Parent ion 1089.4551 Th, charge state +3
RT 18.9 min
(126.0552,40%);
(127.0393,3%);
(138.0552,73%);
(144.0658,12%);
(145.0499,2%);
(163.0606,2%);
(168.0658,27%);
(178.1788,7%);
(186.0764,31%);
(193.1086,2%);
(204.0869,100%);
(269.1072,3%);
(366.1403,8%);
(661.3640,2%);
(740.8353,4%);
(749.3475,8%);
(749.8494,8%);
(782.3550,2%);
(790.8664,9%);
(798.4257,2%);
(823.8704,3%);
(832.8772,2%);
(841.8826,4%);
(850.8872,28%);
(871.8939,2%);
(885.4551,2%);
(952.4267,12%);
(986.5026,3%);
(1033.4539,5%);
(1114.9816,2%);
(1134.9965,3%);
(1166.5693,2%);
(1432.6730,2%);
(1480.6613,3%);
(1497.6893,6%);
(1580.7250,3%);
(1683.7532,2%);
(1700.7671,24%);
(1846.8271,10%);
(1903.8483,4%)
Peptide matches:
#1 HMNETSHTQGSLR carrying about 1769 Da of N-glycan of unsettled composition (90%)
Precursor neutral mass: 3265.343 Da
Ion assignments: oxonium HexNAc fragment (138.0552), oxonium HexNAc fragment (144.0658), oxonium HexNAc-2H2O (168.0658), oxonium HexNAc-H2O (186.0764), oxonium HexNAc (204.0869), b(2) (269.1072), oxonium HexHexNAc (366.1403), y(6) (661.3640), Y0++ (749.3475), Y0++ 13C (749.8494), y(7) (798.4257), Y1++ (850.8872), y(8) (885.4551), Y2++ (952.4267), y(9) (986.5026), Y3++ (1033.4539), Y0 (1497.6893), Y1 (1700.7671), Y1+Fuc (1846.8271), Y2 (1903.8483)

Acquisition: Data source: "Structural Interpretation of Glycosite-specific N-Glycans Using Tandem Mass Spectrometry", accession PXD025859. Experimental condition: organism: Mus musculus; material: brain; treatment: untreated; extract: MAX glycopeptide enrichment. Digested with trypsin. For these measurements the instrument was Orbitrap Fusion Lumos and fragmentation was done by HCD.